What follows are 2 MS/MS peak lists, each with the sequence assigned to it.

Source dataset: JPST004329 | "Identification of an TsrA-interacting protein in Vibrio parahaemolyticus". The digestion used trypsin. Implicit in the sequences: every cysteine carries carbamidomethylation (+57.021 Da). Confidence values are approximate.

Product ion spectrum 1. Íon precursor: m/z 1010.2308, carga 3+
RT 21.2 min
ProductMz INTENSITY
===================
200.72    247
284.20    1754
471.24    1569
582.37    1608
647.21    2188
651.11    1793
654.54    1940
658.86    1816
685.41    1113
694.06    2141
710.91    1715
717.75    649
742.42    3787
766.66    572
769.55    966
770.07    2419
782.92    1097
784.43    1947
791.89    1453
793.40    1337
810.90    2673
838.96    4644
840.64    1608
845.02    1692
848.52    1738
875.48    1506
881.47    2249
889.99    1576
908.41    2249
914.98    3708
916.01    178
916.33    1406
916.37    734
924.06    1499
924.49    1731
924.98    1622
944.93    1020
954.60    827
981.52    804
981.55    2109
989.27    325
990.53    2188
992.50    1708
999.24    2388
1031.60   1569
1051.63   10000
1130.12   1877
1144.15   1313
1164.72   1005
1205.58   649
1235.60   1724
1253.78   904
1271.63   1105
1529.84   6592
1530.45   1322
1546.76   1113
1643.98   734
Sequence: VIIAGAGGAAHLPGMAAAFTSLPVLGVPVQSR [0.90]
Chemical formula: C137H226N38O37S; Calculated mass: 3027.6692 Da; Residues the ladder does not order: V1-G7, G8-L12, P13-M15, T20-S21, V24-L25, V27-R32
Fragment ions: b7 at 582.37, b15^2 at 658.86, y6 at 685.41, y7 at 742.42, b19^2 at 838.96, y9 at 954.60, y20-H2O^2 at 990.53, b12 at 1031.60, y10 at 1051.63, b25^2 at 1144.15, y11 at 1164.72, b18 at 1529.84

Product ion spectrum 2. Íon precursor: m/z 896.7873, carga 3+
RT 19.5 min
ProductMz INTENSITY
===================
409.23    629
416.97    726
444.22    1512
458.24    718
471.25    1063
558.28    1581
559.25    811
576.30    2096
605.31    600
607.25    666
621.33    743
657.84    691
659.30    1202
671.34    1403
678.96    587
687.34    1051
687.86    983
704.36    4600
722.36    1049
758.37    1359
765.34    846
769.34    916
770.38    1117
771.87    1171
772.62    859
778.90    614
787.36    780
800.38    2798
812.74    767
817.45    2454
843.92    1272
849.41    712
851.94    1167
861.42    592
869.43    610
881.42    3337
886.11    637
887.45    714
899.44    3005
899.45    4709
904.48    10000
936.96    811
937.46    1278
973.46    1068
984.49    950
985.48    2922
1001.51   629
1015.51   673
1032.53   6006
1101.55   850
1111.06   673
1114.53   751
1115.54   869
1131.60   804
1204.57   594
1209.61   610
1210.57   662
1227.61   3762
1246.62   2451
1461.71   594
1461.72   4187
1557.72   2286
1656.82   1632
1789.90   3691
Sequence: LDELSNQVSQLSQDVQSLQSDVQK [0.99]
Chemical formula: C111H186N32O45; Calculated mass: 2687.3250 Da; Residues the ladder does not order: L1-L4, N6-Q7, S20-K24
Fragment ions: y7^2 at 409.23, b4 at 471.25, b5 at 558.28, y5 at 576.30, y6-NH3 at 687.34, y12^2 at 687.86, y6 at 704.36, y13-H2O^2 at 722.36, y14-H2O^2 at 778.90, b7 at 800.38, y7 at 817.45, y15^2 at 851.94, b8-H2O at 881.42, y8-NH3 at 887.45, b8 at 899.45, y8 at 904.48, y9-NH3 at 1015.51, y9 at 1032.53, b10 at 1114.53, y10 at 1131.60, b11-H2O at 1209.61, b11-NH3 at 1210.57, b11 at 1227.61, y11 at 1246.62, y13 at 1461.72, b14 at 1557.72, b15 at 1656.82, y16 at 1789.90